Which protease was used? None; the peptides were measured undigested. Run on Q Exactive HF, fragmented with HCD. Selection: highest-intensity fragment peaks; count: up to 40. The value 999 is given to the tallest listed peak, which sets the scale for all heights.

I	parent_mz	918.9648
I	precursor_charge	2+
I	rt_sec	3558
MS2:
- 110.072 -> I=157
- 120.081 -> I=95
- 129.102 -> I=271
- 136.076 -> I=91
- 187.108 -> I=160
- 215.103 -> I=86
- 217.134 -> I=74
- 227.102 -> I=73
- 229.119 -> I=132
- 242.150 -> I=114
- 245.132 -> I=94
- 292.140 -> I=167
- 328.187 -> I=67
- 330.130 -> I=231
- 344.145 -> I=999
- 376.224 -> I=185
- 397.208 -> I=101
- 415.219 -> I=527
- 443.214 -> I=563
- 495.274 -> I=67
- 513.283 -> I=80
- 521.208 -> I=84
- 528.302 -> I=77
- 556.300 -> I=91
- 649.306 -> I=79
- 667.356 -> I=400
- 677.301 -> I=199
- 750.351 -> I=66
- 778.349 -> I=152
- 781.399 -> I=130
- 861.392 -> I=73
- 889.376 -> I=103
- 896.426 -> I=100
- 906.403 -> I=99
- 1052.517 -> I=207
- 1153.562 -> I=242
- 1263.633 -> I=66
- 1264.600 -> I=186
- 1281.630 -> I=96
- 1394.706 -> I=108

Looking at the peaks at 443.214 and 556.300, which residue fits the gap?
The residue mass of leucine or isoleucine (L/I) is 113.084, which matches the gap of 113.086.

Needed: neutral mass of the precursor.
Mass (neutral) 1835.915 Da, computed as (m/z − 1.00728) × 2.

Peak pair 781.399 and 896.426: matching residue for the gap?
Gap 115.027: aspartate (D), residue mass 115.027.

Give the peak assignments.
immonium H 110.072 | immonium F 120.081 | int DV-CO 187.108 | int DV 215.103 | b2 229.119 | int IQ 242.150 | int PGH 292.140 | int DVI 328.187 | int DDV 330.130 | b3 344.145 | y3 376.224 | a4 415.219 | b4 443.214 | y4-H2O 495.274 | y4 513.283 | a5 528.302 | b5 556.300 | y6 667.356 | y7 781.399 | y8 896.426 | y10 1052.517 | y11 1153.562 | y12-NH3 1264.600 | y12 1281.630 | y13 1394.706

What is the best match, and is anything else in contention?
#1 LDDVIQTGVDNPGHPFI (secure, 99%)

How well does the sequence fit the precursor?
The mass error is +5.3 ppm, as the calculated m/z is 918.9600.

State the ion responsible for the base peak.
m/z 344.145 corresponds to b3, i.e. the first 3 residues (LDD), charge 1+.